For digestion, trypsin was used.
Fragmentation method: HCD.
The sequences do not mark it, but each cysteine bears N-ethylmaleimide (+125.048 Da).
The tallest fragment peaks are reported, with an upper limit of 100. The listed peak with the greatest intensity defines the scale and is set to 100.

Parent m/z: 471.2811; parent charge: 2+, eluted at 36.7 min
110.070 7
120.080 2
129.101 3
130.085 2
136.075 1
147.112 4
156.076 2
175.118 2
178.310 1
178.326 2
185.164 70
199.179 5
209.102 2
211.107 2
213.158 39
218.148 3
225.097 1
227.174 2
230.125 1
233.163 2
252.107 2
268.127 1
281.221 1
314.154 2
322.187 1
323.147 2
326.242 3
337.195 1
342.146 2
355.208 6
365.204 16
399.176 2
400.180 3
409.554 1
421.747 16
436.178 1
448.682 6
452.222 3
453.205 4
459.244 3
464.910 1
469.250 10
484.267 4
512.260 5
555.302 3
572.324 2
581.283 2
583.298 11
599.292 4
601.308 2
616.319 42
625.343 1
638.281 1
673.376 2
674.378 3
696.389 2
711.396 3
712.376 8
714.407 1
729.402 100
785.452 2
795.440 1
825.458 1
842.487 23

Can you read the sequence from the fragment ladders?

The neutral mass is 940.548 Da for the 2+ precursor at m/z 471.2811.

The y-ion series, read from the C-terminus, with a start of 19.018 (water plus a proton):
y1 147.112: +128.094 = K
y2 218.148: +71.036 = A
y3 355.208: +137.060 = H
y4 469.250: +114.042 = N
y5 616.319: +147.069 = F
y6 729.402: +113.083 = L/I
y7 842.487: +113.085 = L/I
From: last y ion; to: whole peptide (MH+); difference: 99.07 = V

The b series is read from the N-terminus and starts from a proton (1.007):
b2 213.158: +212.151 = maybe L/I + V; order not shown
b3 326.242: +113.084 = L/I
b? 795.440: +469.198 = residues left unassigned
From the final b ion to the whole peptide (MH+ minus water): 128.10 = K

Answer: the peptide is VLLFNHAK, with calculated mass 940.549 Da. The mass differences alone cannot distinguish L from I.

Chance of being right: 99%
What each peak is: 110.07 (H immonium), 120.08 (F immonium), 129.10 (y1-H2O), 130.09 (y1-NH3), 147.11 (y1), 185.16 (a2), 199.18 (int. LL-CO), 209.10 (int. HA), 213.16 (b2), 218.15 (y2), 227.17 (int. LL), 252.11 (int. NH), 323.15 (int. NHA), 326.24 (b3), 337.20 (y3-H2O), 355.21 (y3), 365.20 (y6²⁺), 399.18 (int. FNH), 421.75 (y7²⁺), 452.22 (y4-NH3), 469.25 (y4), 512.26 (int. LFNH), 599.29 (y5-NH3), 616.32 (y5), 712.38 (y6-NH3), 729.40 (y6), 795.44 (b7), 825.46 (y7-NH3), 842.49 (y7)